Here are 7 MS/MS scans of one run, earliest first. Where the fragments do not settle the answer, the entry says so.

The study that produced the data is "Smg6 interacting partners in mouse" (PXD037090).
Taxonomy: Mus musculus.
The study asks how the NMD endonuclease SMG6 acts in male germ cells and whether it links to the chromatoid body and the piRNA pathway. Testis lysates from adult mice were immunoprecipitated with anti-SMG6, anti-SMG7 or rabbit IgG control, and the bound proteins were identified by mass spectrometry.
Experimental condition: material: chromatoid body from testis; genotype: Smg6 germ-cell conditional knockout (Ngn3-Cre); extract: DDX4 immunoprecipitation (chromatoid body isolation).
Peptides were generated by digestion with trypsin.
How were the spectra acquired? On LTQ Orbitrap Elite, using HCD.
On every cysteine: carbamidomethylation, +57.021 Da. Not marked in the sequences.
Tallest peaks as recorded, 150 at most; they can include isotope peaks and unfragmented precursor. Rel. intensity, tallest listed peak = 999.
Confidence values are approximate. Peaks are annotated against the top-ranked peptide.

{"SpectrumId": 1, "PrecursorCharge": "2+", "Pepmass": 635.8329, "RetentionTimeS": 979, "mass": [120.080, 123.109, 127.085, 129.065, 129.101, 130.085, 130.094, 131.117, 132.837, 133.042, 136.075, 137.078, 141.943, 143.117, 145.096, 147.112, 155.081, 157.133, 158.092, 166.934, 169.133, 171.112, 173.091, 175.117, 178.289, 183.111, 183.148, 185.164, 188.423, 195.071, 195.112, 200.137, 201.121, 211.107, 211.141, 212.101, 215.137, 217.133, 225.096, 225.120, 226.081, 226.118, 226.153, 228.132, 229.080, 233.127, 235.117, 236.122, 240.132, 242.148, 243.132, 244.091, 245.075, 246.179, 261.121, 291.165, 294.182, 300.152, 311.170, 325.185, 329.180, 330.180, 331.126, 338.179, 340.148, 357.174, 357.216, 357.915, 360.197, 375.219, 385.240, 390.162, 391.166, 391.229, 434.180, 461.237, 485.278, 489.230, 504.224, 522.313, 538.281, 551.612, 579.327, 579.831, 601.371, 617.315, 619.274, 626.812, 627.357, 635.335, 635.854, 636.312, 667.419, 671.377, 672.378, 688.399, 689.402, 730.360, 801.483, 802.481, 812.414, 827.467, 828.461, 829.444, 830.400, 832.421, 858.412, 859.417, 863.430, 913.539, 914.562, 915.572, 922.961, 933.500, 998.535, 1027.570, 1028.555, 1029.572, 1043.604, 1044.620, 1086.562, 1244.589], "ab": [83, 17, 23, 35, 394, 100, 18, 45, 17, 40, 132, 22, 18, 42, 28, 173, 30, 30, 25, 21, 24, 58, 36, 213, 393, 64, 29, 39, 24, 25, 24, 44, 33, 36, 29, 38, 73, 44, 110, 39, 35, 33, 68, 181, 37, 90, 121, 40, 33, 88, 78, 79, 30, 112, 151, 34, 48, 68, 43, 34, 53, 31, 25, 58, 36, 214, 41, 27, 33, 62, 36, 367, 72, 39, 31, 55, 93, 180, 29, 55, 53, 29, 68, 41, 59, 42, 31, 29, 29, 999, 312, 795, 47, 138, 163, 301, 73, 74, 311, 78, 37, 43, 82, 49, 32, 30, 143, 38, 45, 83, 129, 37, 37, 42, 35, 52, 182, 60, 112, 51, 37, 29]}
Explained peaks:
  158.092 y1-NH3
  175.117 y1
  215.137 a2
  225.120 b2-H2O
  243.132 b2
  300.152 b3
  357.174 y6-NH3++
  485.278 y4
  730.360 y6
  858.412 y7
  859.417 y7 M+1
Candidate: IEGIQNMPNVR
Conf.: 80%
Competing matches: none close

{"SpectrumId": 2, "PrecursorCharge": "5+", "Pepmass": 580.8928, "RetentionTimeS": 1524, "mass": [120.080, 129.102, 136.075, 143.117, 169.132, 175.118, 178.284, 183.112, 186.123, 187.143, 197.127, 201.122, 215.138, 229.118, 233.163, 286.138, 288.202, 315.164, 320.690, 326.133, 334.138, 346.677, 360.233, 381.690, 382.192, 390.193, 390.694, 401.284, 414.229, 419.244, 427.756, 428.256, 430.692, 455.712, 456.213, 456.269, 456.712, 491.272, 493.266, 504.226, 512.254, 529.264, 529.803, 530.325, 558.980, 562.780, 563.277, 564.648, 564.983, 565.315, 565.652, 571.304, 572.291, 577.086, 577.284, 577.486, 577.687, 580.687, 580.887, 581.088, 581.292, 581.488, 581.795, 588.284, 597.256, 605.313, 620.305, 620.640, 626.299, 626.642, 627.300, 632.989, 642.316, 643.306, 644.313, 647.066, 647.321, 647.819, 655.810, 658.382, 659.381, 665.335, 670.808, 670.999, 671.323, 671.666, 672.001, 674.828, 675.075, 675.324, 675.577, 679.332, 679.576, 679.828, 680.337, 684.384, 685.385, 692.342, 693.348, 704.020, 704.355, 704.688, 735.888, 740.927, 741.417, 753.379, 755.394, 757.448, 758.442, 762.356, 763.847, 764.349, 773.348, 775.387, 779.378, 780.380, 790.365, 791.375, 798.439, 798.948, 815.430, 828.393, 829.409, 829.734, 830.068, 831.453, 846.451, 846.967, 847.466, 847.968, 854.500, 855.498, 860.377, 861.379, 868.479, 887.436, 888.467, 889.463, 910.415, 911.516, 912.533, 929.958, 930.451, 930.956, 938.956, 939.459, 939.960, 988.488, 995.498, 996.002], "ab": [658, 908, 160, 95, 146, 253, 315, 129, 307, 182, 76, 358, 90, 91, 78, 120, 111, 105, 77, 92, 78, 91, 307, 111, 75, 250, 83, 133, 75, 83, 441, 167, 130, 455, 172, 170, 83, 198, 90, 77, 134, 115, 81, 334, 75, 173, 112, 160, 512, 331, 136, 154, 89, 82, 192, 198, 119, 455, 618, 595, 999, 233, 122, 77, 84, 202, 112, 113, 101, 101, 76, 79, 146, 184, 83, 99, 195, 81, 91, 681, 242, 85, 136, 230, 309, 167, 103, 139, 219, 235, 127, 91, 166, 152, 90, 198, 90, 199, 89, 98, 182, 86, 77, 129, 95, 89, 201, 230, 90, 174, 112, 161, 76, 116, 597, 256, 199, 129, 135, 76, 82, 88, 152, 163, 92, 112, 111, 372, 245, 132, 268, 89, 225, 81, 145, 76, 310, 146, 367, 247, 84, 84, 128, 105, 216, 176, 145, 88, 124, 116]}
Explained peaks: no assignments
Candidate: unknown

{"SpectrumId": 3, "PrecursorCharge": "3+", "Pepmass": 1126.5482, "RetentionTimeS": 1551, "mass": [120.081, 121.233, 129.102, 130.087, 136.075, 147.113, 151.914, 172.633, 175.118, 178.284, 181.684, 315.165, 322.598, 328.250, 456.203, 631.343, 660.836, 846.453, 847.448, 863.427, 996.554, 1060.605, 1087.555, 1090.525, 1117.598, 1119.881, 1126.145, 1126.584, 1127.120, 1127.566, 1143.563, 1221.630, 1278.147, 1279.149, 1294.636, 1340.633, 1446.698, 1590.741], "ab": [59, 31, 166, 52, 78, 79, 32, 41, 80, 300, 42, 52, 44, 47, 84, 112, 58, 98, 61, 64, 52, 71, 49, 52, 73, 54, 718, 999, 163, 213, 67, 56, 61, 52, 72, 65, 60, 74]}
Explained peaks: no assignments
Candidate: unidentified

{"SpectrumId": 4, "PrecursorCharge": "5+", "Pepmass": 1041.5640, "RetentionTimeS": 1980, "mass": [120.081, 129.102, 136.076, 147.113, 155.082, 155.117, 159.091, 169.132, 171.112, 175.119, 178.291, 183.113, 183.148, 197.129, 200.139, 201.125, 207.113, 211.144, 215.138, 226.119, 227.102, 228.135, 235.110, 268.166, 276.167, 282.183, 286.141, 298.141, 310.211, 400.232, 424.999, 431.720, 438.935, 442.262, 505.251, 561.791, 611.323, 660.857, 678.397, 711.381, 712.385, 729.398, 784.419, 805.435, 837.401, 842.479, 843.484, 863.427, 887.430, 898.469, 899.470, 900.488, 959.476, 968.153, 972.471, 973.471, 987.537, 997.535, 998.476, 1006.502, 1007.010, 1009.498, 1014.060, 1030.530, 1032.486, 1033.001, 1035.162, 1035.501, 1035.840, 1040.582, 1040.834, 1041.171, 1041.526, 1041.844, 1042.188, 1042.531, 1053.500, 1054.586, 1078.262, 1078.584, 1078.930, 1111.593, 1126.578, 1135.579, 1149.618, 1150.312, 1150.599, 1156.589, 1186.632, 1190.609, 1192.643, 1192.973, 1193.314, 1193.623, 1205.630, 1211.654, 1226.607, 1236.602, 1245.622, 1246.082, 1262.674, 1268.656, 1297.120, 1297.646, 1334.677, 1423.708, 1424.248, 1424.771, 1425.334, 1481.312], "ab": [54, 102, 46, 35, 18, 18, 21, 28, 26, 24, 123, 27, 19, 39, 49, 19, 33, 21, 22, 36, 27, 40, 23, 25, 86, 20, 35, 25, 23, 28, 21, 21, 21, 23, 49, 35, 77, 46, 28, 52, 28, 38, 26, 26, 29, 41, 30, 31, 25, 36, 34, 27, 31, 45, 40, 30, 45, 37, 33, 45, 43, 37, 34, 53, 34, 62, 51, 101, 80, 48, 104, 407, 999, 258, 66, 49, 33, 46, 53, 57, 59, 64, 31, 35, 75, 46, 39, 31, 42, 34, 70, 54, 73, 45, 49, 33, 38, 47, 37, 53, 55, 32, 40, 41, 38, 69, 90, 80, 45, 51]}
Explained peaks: no assignments
Candidate: no peptide assigned

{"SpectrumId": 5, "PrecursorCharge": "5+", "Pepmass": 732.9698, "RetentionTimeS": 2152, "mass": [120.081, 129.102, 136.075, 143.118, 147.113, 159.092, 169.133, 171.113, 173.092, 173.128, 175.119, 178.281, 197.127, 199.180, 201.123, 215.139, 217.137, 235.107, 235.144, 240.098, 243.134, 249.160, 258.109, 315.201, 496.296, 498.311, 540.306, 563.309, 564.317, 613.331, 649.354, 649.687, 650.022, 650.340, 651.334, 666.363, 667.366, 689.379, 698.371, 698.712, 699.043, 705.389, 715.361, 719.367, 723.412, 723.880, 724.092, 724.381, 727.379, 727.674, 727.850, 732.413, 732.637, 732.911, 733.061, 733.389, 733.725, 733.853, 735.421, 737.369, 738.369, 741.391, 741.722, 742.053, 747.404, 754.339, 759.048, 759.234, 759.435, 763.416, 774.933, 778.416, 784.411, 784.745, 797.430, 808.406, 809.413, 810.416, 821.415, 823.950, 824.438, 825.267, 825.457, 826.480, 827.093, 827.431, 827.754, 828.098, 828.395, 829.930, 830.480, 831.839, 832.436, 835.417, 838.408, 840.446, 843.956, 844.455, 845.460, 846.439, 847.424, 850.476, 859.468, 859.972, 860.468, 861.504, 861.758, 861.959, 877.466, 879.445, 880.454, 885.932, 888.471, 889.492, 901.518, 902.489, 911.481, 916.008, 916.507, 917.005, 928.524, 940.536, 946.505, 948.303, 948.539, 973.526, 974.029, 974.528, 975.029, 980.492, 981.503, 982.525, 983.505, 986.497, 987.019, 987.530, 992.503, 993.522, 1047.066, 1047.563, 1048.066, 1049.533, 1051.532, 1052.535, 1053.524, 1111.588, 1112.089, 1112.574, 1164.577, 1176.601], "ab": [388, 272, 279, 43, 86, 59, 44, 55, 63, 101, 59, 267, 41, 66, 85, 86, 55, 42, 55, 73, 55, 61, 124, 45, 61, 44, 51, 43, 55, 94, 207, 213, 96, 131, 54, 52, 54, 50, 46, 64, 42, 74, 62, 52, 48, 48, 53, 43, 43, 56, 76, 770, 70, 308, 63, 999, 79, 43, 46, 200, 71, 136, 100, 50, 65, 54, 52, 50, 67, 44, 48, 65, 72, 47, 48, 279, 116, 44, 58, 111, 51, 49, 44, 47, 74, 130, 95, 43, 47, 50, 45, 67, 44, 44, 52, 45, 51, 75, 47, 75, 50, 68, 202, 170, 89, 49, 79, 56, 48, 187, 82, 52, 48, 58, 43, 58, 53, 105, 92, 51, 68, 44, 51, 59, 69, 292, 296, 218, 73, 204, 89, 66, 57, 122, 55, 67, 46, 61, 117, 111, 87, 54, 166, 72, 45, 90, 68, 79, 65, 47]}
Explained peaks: no assignments
Candidate: unknown

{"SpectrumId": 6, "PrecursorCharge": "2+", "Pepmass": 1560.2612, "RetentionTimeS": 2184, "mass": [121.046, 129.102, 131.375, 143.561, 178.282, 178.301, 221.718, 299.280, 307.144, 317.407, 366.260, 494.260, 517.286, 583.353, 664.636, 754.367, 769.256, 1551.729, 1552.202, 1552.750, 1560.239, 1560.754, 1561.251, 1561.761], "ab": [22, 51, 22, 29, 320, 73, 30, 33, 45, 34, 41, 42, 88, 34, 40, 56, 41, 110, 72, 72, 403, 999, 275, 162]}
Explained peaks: no assignments
Candidate: not identified

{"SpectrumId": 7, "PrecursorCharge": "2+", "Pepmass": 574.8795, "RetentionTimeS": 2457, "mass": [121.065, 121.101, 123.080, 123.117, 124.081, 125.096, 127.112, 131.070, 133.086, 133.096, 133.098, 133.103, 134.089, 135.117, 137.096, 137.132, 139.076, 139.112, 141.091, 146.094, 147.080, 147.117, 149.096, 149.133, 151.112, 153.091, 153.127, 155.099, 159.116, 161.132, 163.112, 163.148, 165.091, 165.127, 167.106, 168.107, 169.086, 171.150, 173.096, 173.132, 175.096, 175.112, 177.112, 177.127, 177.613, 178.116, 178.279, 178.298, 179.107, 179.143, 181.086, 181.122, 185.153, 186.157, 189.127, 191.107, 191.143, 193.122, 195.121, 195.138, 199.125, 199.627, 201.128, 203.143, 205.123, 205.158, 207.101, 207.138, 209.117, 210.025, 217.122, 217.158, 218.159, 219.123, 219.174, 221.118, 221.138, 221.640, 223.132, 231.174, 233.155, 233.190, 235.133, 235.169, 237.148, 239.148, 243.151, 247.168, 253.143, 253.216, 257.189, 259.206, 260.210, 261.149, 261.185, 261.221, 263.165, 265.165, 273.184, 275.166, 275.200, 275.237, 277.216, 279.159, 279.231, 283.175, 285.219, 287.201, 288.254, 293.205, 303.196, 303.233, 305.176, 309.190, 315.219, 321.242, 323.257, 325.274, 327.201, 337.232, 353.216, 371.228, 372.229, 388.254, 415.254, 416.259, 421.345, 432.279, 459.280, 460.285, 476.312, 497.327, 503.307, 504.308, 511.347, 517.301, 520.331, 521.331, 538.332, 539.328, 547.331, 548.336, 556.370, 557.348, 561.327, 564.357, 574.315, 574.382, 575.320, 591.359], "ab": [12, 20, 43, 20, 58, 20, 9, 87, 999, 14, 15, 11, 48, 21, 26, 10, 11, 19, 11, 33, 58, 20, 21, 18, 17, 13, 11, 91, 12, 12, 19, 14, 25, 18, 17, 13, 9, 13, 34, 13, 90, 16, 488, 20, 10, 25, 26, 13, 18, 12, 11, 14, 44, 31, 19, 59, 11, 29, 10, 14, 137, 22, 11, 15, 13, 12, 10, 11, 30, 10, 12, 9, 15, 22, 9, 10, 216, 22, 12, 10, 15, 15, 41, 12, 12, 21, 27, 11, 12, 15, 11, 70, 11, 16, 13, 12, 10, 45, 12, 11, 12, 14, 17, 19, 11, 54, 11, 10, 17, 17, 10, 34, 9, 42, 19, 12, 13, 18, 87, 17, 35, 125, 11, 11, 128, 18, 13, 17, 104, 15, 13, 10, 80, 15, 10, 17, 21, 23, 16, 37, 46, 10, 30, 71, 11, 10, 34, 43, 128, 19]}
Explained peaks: no assignments
Candidate: no confident match